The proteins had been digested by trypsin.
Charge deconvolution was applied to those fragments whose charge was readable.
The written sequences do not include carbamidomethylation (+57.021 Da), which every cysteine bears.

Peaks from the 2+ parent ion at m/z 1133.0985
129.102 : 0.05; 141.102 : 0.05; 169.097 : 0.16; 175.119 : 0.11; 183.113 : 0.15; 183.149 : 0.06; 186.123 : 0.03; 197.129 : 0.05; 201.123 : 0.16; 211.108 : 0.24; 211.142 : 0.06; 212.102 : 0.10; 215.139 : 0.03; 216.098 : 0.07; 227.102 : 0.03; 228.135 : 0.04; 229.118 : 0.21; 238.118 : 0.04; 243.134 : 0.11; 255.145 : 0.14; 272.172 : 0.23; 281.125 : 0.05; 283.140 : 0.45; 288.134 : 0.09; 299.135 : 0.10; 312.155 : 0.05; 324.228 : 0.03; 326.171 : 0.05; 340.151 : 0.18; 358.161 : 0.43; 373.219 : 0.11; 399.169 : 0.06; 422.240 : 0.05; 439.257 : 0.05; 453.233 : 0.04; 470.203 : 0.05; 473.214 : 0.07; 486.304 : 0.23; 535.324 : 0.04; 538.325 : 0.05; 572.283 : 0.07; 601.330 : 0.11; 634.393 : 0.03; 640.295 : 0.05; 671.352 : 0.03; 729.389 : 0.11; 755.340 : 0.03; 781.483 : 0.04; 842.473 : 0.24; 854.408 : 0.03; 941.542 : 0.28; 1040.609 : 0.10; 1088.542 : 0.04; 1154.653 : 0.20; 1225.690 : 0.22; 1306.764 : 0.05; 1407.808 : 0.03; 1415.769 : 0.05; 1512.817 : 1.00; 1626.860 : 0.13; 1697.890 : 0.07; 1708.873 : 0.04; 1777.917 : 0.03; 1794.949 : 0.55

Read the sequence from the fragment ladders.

The neutral mass calculated from the precursor m/z 1133.0985 and charge 2+ is 2264.182 Da.

y ladder, read from the C-terminal end, beginning with water plus a proton (19.018):
y1 175.119: +156.101 = R
y2 272.172: +97.053 = P
y3 373.219: +101.047 = T
y4 486.304: +113.085 = L/I
y5 601.330: +115.026 = D
y6 729.389: +128.059 = Q
y7 842.473: +113.084 = L/I
y8 941.542: +99.069 = V
y9 1040.609: +99.067 = V
y10 1154.653: +114.044 = N
y11 1225.690: +71.037 = A
y12 1415.769: +190.079 = W(+3.99)
y13 1512.817: +97.048 = P
y14 1626.860: +114.043 = N
y15 1697.890: +71.030 = A
y16 1794.949: +97.059 = P
MH+ - last y ion: 470.24 = a gap of unknown composition

b ladder (N-terminus first), start = proton (1.007):
b2 229.118: +228.111 = perhaps D + L/I, or E + V, or M + P (order unknown)
b3 358.161: +129.043 = E

Joining the ladders at b 358.161 and y 1794.949: 113.09 = L/I

Partial sequence: [gap 228.111]ELPANPW(kyn)ANVVLQDLTPR. I and L are not distinguished.

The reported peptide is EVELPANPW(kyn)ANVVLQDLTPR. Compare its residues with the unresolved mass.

The gap of 228.111 is EV, calculated 228.111.
Calculated mass 2264.180 Da; observed 2264.182 Da.

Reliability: 90%
Peak labels: 175.119 is y1 +R | 272.172 is y2 +P | 373.219 is y3 +T | 486.304 is y4 +L | 601.330 is y5 +D | 729.389 is y6 +Q | 842.473 is y7 +L | 941.542 is y8 +V | 1040.609 is y9 +V | 1154.653 is y10 +N | 1225.690 is y11 +A | 1415.769 is y12 +W(kyn) | 1512.817 is y13 +P | 1626.860 is y14 +N | 1697.890 is y15 +A | 1794.949 is y16 +P | 229.118 is b2 +EV | 358.161 is b3 +E | 255.145 is y2-NH3 | 1777.917 is y16-NH3 | 211.108 is b2-H2O | 340.151 is b3-H2O | 453.233 is b4-H2O | 201.123 is a2 | 141.102 is internal-PA-CO | 169.097 is internal-PA | 183.149 is internal-LP-CO | 197.129 is internal-LT-H2O | 211.142 is internal-LP | 212.102 is internal-NP | 215.139 is internal-LT | 243.134 is internal-EL | 283.140 is internal-PAN | 288.134 is internal-PW(kyn) | 439.257 is internal-VELP | 473.214 is internal-ANPW(kyn) | 572.283 is internal-PW(kyn)ANV | 671.352 is internal-PW(kyn)ANVV